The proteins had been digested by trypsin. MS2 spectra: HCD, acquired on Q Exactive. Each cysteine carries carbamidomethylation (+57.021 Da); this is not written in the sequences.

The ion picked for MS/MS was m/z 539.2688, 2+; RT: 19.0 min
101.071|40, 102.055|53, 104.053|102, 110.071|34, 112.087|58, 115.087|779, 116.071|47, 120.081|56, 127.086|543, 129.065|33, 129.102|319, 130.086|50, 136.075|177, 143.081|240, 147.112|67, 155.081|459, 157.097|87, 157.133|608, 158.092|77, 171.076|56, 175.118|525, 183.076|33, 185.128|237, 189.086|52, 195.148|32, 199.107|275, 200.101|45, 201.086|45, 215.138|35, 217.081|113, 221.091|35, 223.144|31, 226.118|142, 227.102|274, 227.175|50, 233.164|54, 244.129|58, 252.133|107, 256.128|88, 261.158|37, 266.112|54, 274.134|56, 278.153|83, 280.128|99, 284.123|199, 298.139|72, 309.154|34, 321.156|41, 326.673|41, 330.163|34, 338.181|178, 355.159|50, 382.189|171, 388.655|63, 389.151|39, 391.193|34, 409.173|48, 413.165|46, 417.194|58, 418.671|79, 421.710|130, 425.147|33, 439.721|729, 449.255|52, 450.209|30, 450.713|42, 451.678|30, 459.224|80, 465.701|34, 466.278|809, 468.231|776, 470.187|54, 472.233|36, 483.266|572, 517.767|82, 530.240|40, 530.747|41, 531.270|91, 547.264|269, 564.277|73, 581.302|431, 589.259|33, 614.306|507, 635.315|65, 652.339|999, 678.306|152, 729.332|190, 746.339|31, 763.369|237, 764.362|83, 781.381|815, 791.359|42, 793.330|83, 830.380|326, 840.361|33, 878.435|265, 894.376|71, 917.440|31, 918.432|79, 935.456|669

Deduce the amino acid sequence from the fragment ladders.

The precursor, m/z 539.2688 with charge state 2+, has neutral mass 1076.523 Da.

Here is the y series, read from the C-terminus and starting from water plus a proton (19.018):
y1 175.118: +156.100 = R
y2 338.181: +163.063 = Y
y3 466.278: +128.097 = K
y4 581.302: +115.024 = D
y5 652.339: +71.037 = A
y6 781.381: +129.042 = E
y7 878.435: +97.054 = P
y8 935.456: +57.021 = G
How far from the last y ion to MH+? 142.07 = a gap consistent with A + A

From the N-terminus, the b series, with one proton (1.007) as its origin:
b(n) 143.081: +142.074 = a gap consistent with A + A
b(n) 200.101: +57.020 = G

Partial sequence: [gap 142.074]GPEADKYR.

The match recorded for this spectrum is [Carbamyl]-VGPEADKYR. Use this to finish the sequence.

142.074: [Carbamyl]-V, 142.074 by calculation
Peptide mass: 1076.525 Da (calculated).

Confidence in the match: 0.90
Assigned peaks: 652.339 -> y5, 781.381 -> y6, 466.278 -> y3, 115.087 -> a1, 468.231 -> y8^2+, 439.721 -> y7^2+, 935.456 -> y8, 127.086 -> internal GP-CO, 175.118 -> y1, 155.081 -> internal GP, 581.302 -> y4, 199.107 -> internal PE-CO, 227.102 -> internal PE, 878.435 -> y7, 143.081 -> b1, 763.369 -> y6-H2O, 284.123 -> internal GPE, 338.181 -> y2, 136.075 -> immonium Y, 382.189 -> y6-H2O^2+, 280.128 -> internal PEA-H2O, 764.362 -> y6-NH3, 459.224 -> y8-H2O^2+, 918.432 -> y8-NH3, 158.092 -> y1-NH3, 564.277 -> y4-NH3, 298.139 -> internal PEA, 635.315 -> y5-NH3, 112.087 -> immonium R-NH3, 244.129 -> internal DK, 266.112 -> internal GPE-H2O, 102.055 -> immonium E, 355.159 -> internal GPEA, 413.165 -> internal PEAD, 200.101 -> b2, 201.086 -> internal EA, 326.673 -> y5^2+, 321.156 -> y2-NH3, 391.193 -> y6^2+, 183.076 -> internal EA-H2O, 917.440 -> y8-H2O